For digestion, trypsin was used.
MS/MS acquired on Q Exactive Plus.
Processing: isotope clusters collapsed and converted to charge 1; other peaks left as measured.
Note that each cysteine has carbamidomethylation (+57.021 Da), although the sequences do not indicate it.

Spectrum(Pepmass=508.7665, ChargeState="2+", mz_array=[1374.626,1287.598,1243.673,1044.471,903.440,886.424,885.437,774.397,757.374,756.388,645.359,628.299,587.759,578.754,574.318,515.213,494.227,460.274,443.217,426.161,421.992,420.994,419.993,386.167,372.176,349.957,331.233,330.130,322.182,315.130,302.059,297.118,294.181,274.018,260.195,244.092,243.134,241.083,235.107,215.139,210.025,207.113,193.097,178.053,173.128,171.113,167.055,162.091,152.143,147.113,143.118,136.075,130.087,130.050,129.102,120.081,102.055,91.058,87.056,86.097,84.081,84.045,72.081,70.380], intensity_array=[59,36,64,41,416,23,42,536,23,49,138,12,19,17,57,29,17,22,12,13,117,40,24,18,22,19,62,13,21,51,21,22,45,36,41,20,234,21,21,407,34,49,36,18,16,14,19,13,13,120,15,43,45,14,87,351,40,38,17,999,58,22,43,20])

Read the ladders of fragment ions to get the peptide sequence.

From precursor m/z 508.7665 and charge 2+, the neutral mass comes to 1015.518 Da.

Here is the y series, read from the C-terminus and starting from water plus a proton (19.018):
y1 147.113: +128.095 = K
y2 260.195: +113.082 = L/I
y3 331.233: +71.038 = A
y4 460.274: +129.041 = E
y5 574.318: +114.044 = N
y6 645.359: +71.041 = A
y7 774.397: +129.038 = E
y8 903.440: +129.043 = E
From the last y ion to the intact peptide (MH+): 113.09 = L/I

b series read N-terminus first; origin at a proton (1.007):
b2 243.134: +242.127 = possibly E + L/I, or K + N (order not shown)
b3 372.176: +129.042 = E
b4 443.217: +71.041 = A

Result: IEEANEALK, 1015.519 Da (calculated). These steps cannot tell L from I.

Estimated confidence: firm
Fragment matches:
84.045 → Imm-E-H2O
84.081 → Imm-K-NH3
86.097 → Imm-L/I
87.056 → Imm-N
102.055 → Imm-E
129.102 → y1-H2O
130.087 → y1-NH3
147.113 → y1
215.139 → a2
243.134 → b2
244.092 → int NE
260.195 → y2
297.118 → int EAN-H2O
315.130 → int EAN
330.130 → int EEA
331.233 → y3
372.176 → b3
386.167 → int ANEA
443.217 → b4
460.274 → y4
574.318 → y5
645.359 → y6
756.388 → y7-H2O
757.374 → y7-NH3
774.397 → y7
885.437 → y8-H2O
903.440 → y8